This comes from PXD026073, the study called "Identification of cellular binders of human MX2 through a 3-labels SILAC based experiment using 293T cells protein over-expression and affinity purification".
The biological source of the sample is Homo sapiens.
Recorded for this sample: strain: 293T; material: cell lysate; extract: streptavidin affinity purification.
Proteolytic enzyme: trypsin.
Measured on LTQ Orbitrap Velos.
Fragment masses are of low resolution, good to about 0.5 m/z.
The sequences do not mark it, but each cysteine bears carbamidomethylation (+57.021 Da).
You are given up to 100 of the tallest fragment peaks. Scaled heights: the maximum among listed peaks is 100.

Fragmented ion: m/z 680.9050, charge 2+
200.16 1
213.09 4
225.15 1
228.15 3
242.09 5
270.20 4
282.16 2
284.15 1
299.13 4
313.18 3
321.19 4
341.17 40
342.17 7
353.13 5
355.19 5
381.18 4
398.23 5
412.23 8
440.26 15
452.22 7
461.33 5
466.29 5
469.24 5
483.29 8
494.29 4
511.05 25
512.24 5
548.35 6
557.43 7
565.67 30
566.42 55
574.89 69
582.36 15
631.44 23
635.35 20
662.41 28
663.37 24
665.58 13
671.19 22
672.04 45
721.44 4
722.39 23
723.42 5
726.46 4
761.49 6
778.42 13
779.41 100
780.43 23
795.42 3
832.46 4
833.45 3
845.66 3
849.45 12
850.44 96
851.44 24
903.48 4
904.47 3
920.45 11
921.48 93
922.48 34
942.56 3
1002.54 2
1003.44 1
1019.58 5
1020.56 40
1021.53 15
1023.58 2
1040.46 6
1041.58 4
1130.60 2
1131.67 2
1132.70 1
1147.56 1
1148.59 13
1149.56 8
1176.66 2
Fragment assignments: y2 at 321.19; y4 at 548.35; y5 at 635.35; y6 at 722.39; y7 at 779.41; y8 at 850.44; y9 at 921.48; y9^2 at 461.33; y10 at 1020.56; y10^2 at 511.05; y11 at 1148.59; y11^2 at 574.89; y12^2 at 631.44; b2 at 213.09; b3 at 341.17; b4 at 440.26; b6 at 582.36; b8 at 726.46; b11 at 1040.46; b12 at 1176.66; y7-H2O at 761.49; y8-H2O at 832.46; y9-H2O at 903.48; y10-H2O at 1002.54; y11-H2O at 1130.60; y11-NH3 at 1131.67; b5-NH3 at 494.29; b9-H2O at 795.42; a3 at 313.18; a4 at 412.23; a5 at 483.29; p-H2O^2 at 672.04; y6 M+1 at 723.42; y7 M+1 at 780.43; y8 M+1 at 851.44; y9 M+1 at 922.48; y10 M+1 at 1021.53; b11 M+1 at 1041.58; y11-NH3 M+1 at 1132.70; y11 M+1 at 1149.56
Hits:
- VIQVAAGSSNLK(+8.01)R(+10.01), 99%
Modifications: a heavy SILAC label on K12 and a heavy SILAC label on R13 | Formula: C45[13C]12H103N13[15N]6O18 | Matched intensity: 72% | Cleavages seen: 11 of 12 | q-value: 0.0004 | Protein match: Aldehyde dehydrogenase, mitochondrial (ALDH2, P05091) | Measured neutral mass: 1359.795 Da | Stretches of unproven order: N10-L11